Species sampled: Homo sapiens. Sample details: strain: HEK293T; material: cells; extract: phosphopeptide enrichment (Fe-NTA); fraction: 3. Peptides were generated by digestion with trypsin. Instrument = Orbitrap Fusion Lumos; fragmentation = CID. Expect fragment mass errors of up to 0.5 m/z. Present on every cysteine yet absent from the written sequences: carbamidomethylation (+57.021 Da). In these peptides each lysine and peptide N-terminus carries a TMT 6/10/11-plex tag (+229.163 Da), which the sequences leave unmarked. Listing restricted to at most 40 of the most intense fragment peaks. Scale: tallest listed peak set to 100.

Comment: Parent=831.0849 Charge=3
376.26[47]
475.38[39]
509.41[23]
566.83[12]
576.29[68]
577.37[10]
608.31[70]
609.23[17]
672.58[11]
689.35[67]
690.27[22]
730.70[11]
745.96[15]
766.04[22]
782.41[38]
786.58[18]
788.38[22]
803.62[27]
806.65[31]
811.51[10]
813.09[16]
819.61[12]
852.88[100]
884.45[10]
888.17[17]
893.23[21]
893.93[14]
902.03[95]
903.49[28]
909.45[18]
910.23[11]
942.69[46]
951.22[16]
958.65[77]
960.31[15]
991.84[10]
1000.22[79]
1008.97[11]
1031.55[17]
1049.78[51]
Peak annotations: y1 (376.26) | y2 (475.38) | b9-98(2+) (566.83) | y3 (576.29) | y3+i (577.37) | b4 (608.31) | b4+i (609.23) | y4 (689.35) | y4+i (690.27) | b11(2+) (730.70) | b12-98(2+) (745.96) | y5 (788.38) | b13-98(2+) (803.62) | y13(2+) (893.93) | b14(2+) (902.03) | y6 (903.49) | b15-98(2+) (909.45) | y14(2+) (942.69) | b15(2+) (958.65) | y15(2+) (991.84) | b16(2+) (1008.97) | y7 (1031.55)
What it could be:
1. AAHVPENS[Phospho]DTEQDVLTVK - 85%
2. AAHVPENSDT[Phospho]EQDVLTVK - 10%
Too few site-determining ions to place the modification firmly.
Elemental formula: C98[13C]8H174N25[15N]2O39P
Calculated monoisotopic mass: 2490.2409 Da
Intensity explained: 60%
Bond coverage: 10 of 17
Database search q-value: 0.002
Protein match: Zinc finger protein 106 (ZNF106, Q9H2Y7)
Protein's organism: Homo sapiens
Order not shown by the fragments: A1-H3, E6-E11